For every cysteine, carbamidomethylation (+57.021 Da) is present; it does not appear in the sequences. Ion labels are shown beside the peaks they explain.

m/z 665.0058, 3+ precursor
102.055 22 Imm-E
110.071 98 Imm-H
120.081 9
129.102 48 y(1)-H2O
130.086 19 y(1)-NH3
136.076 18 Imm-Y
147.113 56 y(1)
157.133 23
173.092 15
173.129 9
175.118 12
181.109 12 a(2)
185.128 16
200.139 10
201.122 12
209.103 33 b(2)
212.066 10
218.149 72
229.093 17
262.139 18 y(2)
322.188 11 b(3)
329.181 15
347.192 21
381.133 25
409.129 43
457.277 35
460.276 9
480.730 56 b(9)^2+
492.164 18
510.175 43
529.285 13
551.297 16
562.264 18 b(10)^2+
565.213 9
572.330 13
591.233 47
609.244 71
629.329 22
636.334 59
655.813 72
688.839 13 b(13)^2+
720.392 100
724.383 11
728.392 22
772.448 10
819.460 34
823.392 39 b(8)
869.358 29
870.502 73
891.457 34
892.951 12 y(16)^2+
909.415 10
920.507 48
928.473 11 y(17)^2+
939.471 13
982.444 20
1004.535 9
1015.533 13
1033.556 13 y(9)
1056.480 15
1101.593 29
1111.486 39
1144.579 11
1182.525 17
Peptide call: HALTAEAEHYPGVLIEDK (99%)
Molecular formula: C89H137N23O29
Mass error: +0.2 ppm
Backbone bonds with an ion: 9 of 17
Order taken from the database: T4-E8, P11-V13, L14-E16
Probable second peptide in the scan: NNPLYVGDPGVGK, 2+, precursor 665.34. Ions: b(2) 229.093, y(5) 457.277, y(7) 629.329, y(8) 728.392, y(9) 891.457, y(10) 1004.535, y(11) 1101.593

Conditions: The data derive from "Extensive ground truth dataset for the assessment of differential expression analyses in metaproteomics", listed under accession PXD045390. Digestion was done with trypsin. Tandem mass spectra were obtained on Orbitrap Exploris 480 by means of HCD fragmentation.